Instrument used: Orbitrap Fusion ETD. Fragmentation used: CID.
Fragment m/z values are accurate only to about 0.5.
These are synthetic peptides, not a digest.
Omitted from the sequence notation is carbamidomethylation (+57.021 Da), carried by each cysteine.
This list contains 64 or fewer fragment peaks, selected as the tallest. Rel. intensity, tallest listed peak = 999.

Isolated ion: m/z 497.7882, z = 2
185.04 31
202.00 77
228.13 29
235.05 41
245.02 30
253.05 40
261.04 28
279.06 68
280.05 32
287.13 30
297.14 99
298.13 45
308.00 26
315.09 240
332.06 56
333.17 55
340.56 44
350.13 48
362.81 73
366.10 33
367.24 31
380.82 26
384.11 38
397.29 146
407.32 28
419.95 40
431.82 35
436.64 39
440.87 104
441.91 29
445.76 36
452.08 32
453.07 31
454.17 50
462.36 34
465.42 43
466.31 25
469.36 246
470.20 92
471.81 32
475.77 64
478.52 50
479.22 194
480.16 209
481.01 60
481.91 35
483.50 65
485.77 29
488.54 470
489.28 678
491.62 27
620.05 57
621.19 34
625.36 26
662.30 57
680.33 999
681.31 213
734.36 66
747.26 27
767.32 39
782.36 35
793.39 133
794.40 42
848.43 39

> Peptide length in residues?
9 residues long.

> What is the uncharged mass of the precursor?
Applying (m/z − 1.00728) × 2 yields 993.562 Da.

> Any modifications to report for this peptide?
Nope.

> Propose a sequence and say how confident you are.
NSLPLHSVK
Certainty: 99%

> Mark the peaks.
185.04 = b_2-17; 202.00 = b_2; 228.13 = y_2-18; 287.13 = a_3; 297.14 = b_3-18; 315.09 = b_3; 333.17 = y_3; 397.29 = y_7^2+; 440.87 = y_8^2+; 470.20 = y_4; 488.54 = parent-18^2+; 680.33 = y_6; 681.31 = y_6 isotope; 793.39 = y_7; 794.40 = y_7 isotope; 848.43 = b_8

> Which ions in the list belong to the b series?
b2, b3 and b8.

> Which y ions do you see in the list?
y3, y4, y6, y7 and y8.

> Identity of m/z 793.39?
You are looking at y_7 at m/z 793.39, which corresponds to the last 7 residues (LPLHSVK), charge 1+.

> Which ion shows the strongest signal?
The peak at m/z 680.33 comes from y_6, that is, the last 6 residues (PLHSVK), charge 1+.